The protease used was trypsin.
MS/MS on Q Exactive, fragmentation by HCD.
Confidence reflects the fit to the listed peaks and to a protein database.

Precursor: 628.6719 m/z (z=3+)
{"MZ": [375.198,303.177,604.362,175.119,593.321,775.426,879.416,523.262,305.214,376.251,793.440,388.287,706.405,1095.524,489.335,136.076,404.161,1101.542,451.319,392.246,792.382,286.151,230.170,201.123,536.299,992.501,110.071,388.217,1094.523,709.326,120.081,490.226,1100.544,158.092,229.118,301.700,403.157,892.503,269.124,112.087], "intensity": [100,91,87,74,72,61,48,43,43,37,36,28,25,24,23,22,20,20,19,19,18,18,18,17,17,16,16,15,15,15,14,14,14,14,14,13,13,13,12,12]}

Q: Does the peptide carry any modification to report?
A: Yes. Modification list: a TMTpro tag on the N-terminus.

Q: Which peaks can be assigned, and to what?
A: 175.119 y1 +R, 303.177 y2 +Q, 792.382 y7, 879.416 y8 +S, 992.501 y9 +I, 392.246 b1 +[TMTpro]-S, 536.299 b3 +GS, 593.321 b4 +G, 706.405 b5 +I, 793.440 b6 +S, 892.503 b7 +V, 158.092 y1-NH3, 286.151 y2-NH3, 775.426 b6-H2O, 201.123 internal-IS, 112.087 imm. R-NH3, 305.214 whole tag

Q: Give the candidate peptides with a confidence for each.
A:
- [TMTpro]-SGSGISVISSTSVDQR: 99%

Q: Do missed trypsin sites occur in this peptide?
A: Zero missed sites.